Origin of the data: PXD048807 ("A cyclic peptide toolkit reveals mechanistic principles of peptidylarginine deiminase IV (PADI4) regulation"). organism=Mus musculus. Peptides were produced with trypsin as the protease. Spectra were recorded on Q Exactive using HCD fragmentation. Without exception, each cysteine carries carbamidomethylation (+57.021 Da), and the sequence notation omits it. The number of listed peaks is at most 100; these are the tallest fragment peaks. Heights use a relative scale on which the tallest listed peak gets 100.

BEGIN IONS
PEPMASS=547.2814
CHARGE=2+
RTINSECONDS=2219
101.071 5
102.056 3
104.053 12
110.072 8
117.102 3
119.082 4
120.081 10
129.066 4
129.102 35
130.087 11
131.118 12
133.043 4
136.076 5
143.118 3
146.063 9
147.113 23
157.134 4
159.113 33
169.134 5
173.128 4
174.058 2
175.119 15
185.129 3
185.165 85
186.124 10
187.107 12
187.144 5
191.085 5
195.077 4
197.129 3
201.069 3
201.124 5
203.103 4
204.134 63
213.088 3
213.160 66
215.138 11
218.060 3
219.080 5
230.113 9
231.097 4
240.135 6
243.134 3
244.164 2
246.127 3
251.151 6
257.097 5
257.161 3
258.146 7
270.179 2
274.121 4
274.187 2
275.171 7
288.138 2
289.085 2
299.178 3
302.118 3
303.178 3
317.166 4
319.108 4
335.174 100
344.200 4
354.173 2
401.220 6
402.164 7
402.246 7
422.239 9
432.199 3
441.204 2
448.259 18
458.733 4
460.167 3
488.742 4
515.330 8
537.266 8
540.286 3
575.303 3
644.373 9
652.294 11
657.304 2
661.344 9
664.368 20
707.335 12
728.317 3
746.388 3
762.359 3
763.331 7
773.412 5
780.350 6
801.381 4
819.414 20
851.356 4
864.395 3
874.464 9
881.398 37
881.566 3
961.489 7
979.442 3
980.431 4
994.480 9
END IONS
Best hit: VLTQDDFQK
Estimated confidence: 0.99
Calculated monoisotopic mass: 1092.5451 Da
Share of listed intensity explained: 37%
Backbone bonds with an ion: 8 of 8
Precursor neutral mass: 1092.548 Da
Stretches of unproven order: none
Assigned peaks: a2 (185.165); b2 (213.160); y7 (881.398); y1-H2O (129.102); y1 (147.113); y5 (652.294); y1-NH3 (130.087); F immonium (120.081); y3 (422.239); y8 (994.480); y4 (537.266); y6-NH3 (763.331); y2-NH3 (258.146); y2 (275.171); y6 (780.350); Q immonium (101.071); y8-H2O++ (488.742); b7-H2O (801.381); y2-H2O (257.161); TQDD internal (460.167); y7-H2O++ (432.199); y7++ (441.204)